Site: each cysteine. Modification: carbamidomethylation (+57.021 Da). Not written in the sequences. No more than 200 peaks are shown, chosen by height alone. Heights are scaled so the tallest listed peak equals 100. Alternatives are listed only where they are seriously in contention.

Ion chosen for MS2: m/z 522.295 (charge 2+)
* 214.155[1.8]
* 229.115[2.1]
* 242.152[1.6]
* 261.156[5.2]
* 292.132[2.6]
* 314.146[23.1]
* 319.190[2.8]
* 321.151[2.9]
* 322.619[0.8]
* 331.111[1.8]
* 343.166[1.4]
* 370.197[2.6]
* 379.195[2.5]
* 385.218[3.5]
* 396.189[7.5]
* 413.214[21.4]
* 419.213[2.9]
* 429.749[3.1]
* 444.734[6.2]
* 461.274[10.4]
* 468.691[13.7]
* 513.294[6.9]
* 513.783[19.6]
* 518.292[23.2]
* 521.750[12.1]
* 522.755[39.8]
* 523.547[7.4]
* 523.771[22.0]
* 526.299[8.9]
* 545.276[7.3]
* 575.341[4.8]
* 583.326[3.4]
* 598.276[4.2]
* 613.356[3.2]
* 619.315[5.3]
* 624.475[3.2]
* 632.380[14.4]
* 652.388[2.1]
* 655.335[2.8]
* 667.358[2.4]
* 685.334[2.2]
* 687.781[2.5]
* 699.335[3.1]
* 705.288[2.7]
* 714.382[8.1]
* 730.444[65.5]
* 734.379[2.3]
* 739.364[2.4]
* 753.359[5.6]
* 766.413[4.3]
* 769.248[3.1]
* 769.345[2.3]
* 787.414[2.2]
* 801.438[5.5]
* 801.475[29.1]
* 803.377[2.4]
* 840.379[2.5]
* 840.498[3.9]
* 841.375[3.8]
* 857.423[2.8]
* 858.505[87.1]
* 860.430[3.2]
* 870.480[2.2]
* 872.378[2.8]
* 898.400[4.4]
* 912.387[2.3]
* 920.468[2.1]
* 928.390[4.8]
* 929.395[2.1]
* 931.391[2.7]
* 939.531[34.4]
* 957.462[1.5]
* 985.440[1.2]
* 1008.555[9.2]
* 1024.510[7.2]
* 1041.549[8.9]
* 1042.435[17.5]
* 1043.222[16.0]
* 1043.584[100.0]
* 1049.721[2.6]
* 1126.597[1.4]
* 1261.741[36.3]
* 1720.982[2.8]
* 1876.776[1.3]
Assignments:
mz,ion
1043.584,p
858.505,y9
730.444,y7
801.475,y8
518.292,y5
314.146,b4
413.214,b5
513.783,p-NH3^2
461.274,y4
526.299,b6
396.189,b5-NH3
513.294,p-H2O^2
261.156,y3
766.413,b8-NH3
385.218,a5
583.326,b7
Proposed sequence: NAGAVIGK(lac)GGK
Posterior probability: 0.85
Formula: C44H78N14O15
Calculated monoisotopic mass: 1042.5771 Da
Explained intensity: 51%
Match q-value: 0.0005
Species: Mus musculus
Precursor neutral mass: 1042.575 Da
Stretches of unproven order: N1-A2, G9-K11

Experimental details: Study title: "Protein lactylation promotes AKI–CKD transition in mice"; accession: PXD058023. The sample under study is from Mus musculus. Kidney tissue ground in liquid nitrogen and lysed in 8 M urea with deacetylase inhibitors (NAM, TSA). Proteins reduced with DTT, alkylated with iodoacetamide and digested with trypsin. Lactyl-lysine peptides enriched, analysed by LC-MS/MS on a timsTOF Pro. Conditions of this sample: material: kidney. Digested with trypsin. The mass spectrometer used for acquisition was timsTOF Pro. Charge deconvolution was applied to those fragments whose charge was readable.